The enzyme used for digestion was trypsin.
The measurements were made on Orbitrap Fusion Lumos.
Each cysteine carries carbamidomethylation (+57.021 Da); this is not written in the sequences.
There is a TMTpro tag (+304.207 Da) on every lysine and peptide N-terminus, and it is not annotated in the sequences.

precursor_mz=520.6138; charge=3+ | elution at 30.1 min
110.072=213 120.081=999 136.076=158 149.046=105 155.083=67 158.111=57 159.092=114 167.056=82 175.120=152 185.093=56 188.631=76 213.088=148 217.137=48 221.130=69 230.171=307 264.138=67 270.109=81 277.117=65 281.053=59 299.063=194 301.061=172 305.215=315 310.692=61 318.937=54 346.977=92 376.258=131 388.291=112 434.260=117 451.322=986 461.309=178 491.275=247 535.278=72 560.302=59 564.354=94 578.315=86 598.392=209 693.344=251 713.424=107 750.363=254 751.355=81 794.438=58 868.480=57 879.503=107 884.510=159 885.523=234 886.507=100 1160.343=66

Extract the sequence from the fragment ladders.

The 3+ precursor at m/z 520.6138 corresponds to a neutral mass of 1558.820 Da.

y series read C-terminus first; origin at water plus a proton (19.018):
y1 451.322: +432.304 = K(+304.21)
y2 598.392: +147.070 = F
y3 713.424: +115.032 = D
Last y ion to MH+: 846.40 = an unresolved gap

b ladder, read from the N-terminal end, beginning with a proton (1.007):
b1 376.258: +375.251 = A with the terminal +304.21
b2 491.275: +115.017 = D
b3 578.315: +87.040 = S
b4 693.344: +115.029 = D
b5 750.363: +57.019 = G

The complement of y 713.424 lies 97.05 from b 750.363: P

The matching sequence is ADSDGPDFK, which has a calculated mass of 1558.812 Da.

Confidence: 0.99
Labelled peaks: 120.081 is Imm-F | 451.322 is y1 | 305.215 is cleaved tag | 750.363 is b5 | 693.344 is b4 | 491.275 is b2 | 598.392 is y2 | 213.088 is int. PD | 376.258 is b1 | 713.424 is y3 | 578.315 is b3 | 270.109 is int. DGP | 535.278 is y7 2+ | 155.083 is int. GP | 560.302 is b3-H2O | 185.093 is int. PD-CO